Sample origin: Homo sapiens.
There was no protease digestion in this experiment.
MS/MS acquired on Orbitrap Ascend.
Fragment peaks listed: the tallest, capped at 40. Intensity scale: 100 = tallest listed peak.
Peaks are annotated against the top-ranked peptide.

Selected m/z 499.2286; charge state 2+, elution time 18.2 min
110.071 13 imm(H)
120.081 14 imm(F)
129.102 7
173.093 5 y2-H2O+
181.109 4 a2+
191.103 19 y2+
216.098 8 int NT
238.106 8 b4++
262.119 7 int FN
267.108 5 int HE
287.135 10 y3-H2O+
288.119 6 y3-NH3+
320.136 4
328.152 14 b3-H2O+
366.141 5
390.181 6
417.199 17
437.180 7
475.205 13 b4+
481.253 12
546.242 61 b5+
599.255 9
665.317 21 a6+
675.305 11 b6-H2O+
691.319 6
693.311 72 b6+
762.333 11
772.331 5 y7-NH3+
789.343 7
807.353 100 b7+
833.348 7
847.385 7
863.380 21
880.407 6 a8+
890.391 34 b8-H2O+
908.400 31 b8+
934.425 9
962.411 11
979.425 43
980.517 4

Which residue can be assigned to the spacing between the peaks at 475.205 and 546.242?
The separation is 71.037, consistent with alanine (A) at residue mass 71.037.

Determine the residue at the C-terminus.
Alanine, A.

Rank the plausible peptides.
HAHEAFNTA 99%

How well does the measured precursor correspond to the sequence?
theoretical_mz=499.2279; error=+1.3 ppm.

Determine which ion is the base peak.
Identity of m/z 807.353: b7+ - the first 7 residues (HAHEAFN), charge 1+.

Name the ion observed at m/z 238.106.
At m/z 238.106 the ion is b4++, which denotes the first 4 residues (HAHE), charge 2+.

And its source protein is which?
Amphoterin-induced protein 2 (AMIGO2, Q86SJ2), residues 391 to 399.